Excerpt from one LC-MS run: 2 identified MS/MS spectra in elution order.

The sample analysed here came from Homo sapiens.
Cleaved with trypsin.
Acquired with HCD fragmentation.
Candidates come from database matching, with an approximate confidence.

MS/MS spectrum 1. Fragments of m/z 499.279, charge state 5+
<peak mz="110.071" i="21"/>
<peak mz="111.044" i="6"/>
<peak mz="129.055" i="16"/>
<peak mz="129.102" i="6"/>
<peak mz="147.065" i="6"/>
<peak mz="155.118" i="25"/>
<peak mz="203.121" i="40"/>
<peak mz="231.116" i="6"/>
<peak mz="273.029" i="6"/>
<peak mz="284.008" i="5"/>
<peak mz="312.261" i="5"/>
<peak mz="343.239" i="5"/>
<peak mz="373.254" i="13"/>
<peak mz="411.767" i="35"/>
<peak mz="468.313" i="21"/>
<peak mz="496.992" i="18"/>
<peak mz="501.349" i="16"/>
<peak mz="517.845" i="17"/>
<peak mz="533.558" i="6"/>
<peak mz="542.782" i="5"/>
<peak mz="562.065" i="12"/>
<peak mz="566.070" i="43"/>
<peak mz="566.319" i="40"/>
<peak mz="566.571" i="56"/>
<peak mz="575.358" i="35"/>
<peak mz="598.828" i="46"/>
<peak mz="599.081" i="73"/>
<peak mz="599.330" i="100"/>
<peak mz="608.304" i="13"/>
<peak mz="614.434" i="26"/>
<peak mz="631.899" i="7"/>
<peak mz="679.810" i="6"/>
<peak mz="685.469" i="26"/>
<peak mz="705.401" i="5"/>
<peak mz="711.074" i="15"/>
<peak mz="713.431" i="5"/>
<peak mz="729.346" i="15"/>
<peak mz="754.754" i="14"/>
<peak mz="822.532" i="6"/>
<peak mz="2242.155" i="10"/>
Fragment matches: a2 at 203.121 | y7²⁺ at 411.767 | y10²⁺ at 575.358 | y6 at 685.469 | y5 at 614.434 | y8²⁺ at 468.313 | imm(H) at 110.071 | y9²⁺ at 517.845 | y4 at 501.349 | b11²⁺ at 729.346 | y3 at 373.254 | y11²⁺ at 631.899 | b2 at 231.116 | y7 at 822.532 | y12²⁺ at 713.431 | y6²⁺ at 343.239
Sequence: VMMYRKEQYLDVLHALKVVR picked at isotope +1 [high]
Formula: C113H187N31O28S2
Explained intensity: 35%

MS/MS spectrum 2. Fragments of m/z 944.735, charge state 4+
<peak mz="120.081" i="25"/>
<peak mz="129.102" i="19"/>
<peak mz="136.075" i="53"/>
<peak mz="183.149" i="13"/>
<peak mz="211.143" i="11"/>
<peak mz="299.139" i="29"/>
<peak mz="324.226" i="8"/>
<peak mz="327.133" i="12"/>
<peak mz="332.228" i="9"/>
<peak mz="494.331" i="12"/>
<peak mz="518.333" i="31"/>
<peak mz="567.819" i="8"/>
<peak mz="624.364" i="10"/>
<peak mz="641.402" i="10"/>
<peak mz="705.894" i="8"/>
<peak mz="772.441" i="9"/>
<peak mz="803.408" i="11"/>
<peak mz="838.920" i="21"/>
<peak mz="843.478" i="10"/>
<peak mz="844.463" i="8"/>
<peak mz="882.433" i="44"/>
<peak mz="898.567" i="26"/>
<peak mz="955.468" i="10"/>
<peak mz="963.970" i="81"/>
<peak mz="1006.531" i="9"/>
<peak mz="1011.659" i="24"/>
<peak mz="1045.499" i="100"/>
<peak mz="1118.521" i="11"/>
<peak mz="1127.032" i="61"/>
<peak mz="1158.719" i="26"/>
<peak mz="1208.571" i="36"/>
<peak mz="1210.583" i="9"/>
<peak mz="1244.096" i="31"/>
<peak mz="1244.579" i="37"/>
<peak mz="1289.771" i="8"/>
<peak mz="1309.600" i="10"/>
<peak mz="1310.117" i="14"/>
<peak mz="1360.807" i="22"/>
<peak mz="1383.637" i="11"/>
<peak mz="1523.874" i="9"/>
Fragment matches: y17²⁺ at 1045.499 | y16²⁺ at 963.970 | y18²⁺ at 1127.032 | imm(Y) at 136.075 | y15²⁺ at 882.433 | y19²⁺ at 1208.571 | b4 at 518.333 | y20²⁺ at 1244.096 | int(YY-CO) at 299.139 | b10 at 1158.719 | b8 at 898.567 | imm(F) at 120.081 | b9 at 1011.659 | b12 at 1360.807 | y14²⁺ at 838.920 | y1-H2O at 129.102 | int(LP-CO) at 183.149 | int(YY) at 327.133 | int(PILGL) at 494.331 | y13²⁺ at 803.408 | int(LP) at 211.143 | y18-NH3²⁺ at 1118.521 | y16-NH3²⁺ at 955.468 | int(PILGLF) at 641.402 | y21²⁺ at 1309.600 | b13 at 1523.874 | y3 at 332.228 | b11 at 1289.771 | int(LLP) at 324.226
Sequence: KYLLPILGLFMAYYYYSANEEFRPEMLQGKK [high]
Formula: C180H267N39O46S2
Explained intensity: 85%